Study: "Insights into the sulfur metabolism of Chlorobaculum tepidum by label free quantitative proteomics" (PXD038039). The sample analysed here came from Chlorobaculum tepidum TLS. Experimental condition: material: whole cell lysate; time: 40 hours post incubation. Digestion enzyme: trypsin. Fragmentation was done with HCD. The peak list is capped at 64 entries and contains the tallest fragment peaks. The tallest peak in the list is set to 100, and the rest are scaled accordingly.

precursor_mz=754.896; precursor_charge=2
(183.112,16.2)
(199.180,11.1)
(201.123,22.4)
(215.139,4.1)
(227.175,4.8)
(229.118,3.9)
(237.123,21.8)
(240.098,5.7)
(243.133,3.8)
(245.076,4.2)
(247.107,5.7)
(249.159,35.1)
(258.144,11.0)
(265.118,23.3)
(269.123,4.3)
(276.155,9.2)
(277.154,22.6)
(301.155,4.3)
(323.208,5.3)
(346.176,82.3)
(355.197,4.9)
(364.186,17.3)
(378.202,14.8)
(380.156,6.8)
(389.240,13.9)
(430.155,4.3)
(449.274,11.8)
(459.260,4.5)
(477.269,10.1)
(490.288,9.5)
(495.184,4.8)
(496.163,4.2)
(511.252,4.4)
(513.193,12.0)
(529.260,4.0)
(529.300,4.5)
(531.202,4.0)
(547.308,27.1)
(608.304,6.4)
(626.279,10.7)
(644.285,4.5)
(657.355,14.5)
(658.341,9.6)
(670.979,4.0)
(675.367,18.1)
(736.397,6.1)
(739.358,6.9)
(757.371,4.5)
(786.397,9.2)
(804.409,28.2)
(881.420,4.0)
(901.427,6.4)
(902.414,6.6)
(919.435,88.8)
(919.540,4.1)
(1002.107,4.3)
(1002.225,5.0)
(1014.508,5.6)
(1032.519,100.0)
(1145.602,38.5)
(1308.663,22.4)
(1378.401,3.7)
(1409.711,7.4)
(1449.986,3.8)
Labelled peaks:
ion	m/z
b2-H2O	183.11
int LI-CO	199.18
b2	201.12
int TI	215.14
int LI	227.18
int ID	229.12
int TY-CO	237.12
int IE	243.13
int DE	245.08
int TY-H2O	247.11
int YL-CO	249.16
y2-H2O	258.14
int TY	265.12
y2	276.16
int YL	277.15
b3-H2O	346.18
b3	364.19
int TYL	378.20
y3	389.24
int DEQG	430.16
a4	449.27
b4-H2O	459.26
b4	477.27
y4	490.29
y5-H2O	529.30
y5	547.31
y6-H2O	657.36
y6-NH3	658.34
y6	675.37
y7-H2O	786.40
y7	804.41
y8-H2O	901.43
y8-NH3	902.41
y8	919.44
y9-H2O	1014.51
y9	1032.52
y10	1145.60
y11	1308.66
y12	1409.71
Sequences that fit:
- VTYLIDEQGTIEK	high, 99%
Calculated mass: 1507.7770 Da
Intensity explained: 85%
Bonds covered: 11 of 12
From protein: thioredoxin-dependent peroxiredoxin (bcp-1, Q8KEM5)
Position in protein: 122-134
Organism: Chlorobaculum tepidum
Measured neutral mass: 1507.777 Da
Residues whose order the peaks leave open: E12-K13